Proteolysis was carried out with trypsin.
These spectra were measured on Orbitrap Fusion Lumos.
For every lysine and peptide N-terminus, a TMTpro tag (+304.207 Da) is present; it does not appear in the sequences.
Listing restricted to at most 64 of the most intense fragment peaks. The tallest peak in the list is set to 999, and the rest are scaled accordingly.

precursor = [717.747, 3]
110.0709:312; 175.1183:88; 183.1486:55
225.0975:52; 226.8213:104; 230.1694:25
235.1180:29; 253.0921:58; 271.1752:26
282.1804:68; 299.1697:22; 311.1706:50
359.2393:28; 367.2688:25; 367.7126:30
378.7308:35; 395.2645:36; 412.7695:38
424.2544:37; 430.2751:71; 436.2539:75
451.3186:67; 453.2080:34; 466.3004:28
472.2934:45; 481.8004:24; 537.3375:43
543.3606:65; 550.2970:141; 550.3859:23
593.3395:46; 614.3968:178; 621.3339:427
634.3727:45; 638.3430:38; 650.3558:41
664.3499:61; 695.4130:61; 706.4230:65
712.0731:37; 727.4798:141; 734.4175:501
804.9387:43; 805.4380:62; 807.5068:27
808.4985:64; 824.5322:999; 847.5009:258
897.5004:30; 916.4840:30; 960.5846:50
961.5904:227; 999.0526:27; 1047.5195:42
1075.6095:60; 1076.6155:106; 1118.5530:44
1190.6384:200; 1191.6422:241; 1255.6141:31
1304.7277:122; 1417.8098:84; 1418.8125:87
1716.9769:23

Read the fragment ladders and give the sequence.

Precursor record: m/z 717.747 | charge 3+ | neutral mass 2150.219 Da.

y ladder, starting at 19.018 for water plus a proton, read from the C-terminus:
y1 175.1183: +156.1005 = R
y3 359.2393: +184.1210 = a gap that could be A + L/I
y4 430.2751: +71.0358 = A
y5 543.3606: +113.0855 = L/I
y6 614.3968: +71.0362 = A
y7 727.4798: +113.0830 = L/I
y8 824.5322: +97.0524 = P
y9 961.5904: +137.0582 = H
y10 1076.6155: +115.0251 = D
y11 1191.6422: +115.0267 = D
y12 1304.7277: +113.0855 = L/I
y13 1417.8098: +113.0821 = L/I
Spacing between the final y ion and MH+: 733.42 = a gap, left open

Take a proton (1.007) as the start and read the b series from the N-terminus:
b1 436.2539: +435.2466 = M with the terminal +304.21
b2 550.2970: +114.0431 = N
b3 621.3339: +71.0369 = A
b4 734.4175: +113.0836 = L/I
b5 847.5009: +113.0834 = L/I
b6 960.5846: +113.0837 = L/I
b7 1075.6095: +115.0249 = D
b8 1190.6384: +115.0289 = D

These steps get as far as MNALLLDDHPLALA(184.1210 Da)R, leaving the gaps open. I and L are not distinguished.

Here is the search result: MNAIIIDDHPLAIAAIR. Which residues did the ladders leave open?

The gap of 184.1210 is AI, calculated 184.121.
Calculated mass 2150.221 Da; observed 2150.219 Da.

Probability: 0.99
Matched peaks: 824.5322 is y8; 734.4175 is b4; 621.3339 is b3; 110.0709 is imm. H; 847.5009 is b5; 1191.6422 is y11; 961.5904 is y9; 1190.6384 is b8; 614.3968 is y6; 727.4798 is y7; 550.2970 is b2; 1304.7277 is y12; 1076.6155 is y10; 175.1183 is y1; 1418.8125 is y13 13C; 1417.8098 is y13; 436.2539 is b1; 430.2751 is y4; 282.1804 is internal-PLA; 543.3606 is y5; 706.4230 is a4; 805.4380 is b12++ 13C; 664.3499 is b9++; 1075.6095 is b7; 253.0921 is internal-DH; 225.0975 is internal-DH-CO; 960.5846 is b6; 593.3395 is a3; 537.3375 is internal-PLAIAA; 804.9387 is b12++; 412.7695 is y8++; 712.0731 is prec-NH3+++; 395.2645 is internal-PLAI; 235.1180 is internal-HP; 466.3004 is internal-PLAIA; 359.2393 is y3; 807.5068 is y8-NH3; 271.1752 is y2-NH3; 299.1697 is internal-NAI